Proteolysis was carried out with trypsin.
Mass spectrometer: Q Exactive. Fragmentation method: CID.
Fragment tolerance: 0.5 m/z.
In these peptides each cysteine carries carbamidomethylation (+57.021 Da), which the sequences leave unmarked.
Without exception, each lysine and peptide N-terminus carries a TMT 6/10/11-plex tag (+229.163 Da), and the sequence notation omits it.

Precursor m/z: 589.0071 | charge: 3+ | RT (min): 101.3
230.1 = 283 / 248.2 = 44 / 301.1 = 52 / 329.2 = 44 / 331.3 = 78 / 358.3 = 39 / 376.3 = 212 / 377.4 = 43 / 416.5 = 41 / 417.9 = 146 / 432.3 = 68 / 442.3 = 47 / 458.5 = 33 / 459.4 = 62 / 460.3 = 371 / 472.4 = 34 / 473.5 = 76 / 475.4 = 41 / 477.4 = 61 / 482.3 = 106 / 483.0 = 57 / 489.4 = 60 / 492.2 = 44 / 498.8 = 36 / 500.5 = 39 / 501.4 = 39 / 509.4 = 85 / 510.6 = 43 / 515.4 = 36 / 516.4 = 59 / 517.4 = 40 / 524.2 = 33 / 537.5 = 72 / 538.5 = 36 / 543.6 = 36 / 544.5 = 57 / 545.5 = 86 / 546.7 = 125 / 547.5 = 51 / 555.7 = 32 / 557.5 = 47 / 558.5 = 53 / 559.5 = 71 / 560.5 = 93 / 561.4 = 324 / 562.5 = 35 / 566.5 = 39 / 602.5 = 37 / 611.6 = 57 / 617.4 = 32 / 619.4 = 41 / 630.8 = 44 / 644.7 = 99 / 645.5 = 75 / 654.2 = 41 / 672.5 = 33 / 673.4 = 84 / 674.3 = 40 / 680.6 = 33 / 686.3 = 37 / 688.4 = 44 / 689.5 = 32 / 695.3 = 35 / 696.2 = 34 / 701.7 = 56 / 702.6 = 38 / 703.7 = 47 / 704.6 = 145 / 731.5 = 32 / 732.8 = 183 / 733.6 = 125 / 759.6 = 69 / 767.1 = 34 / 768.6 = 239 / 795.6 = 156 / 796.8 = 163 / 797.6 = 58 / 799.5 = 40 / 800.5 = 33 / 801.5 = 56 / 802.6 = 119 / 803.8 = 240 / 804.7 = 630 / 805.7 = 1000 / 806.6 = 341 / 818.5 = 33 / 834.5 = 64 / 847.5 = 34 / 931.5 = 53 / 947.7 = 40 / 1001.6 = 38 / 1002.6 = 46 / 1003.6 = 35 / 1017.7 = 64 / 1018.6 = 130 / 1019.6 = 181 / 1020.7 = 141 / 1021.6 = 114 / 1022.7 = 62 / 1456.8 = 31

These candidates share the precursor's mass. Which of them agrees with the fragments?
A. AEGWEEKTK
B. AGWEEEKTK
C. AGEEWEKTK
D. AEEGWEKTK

Choose B, AGWEEEKTK.

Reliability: 99%
Peak annotations: 301.1 [b1]; 376.3 [y1]; 377.4 [y1 iso1]; 417.9 [y3++]; 460.3 [y2-NH3]; 477.4 [y2]; 482.3 [y4++]; 516.4 [a3]; 544.5 [b3]; 546.7 [y5++]; 611.6 [y6++]; 644.7 [b7++]; 673.4 [b4]; 674.3 [b4 iso1]; 704.6 [y7++]; 732.8 [y8++]; 802.6 [b5]; 834.5 [y3]; 931.5 [b6]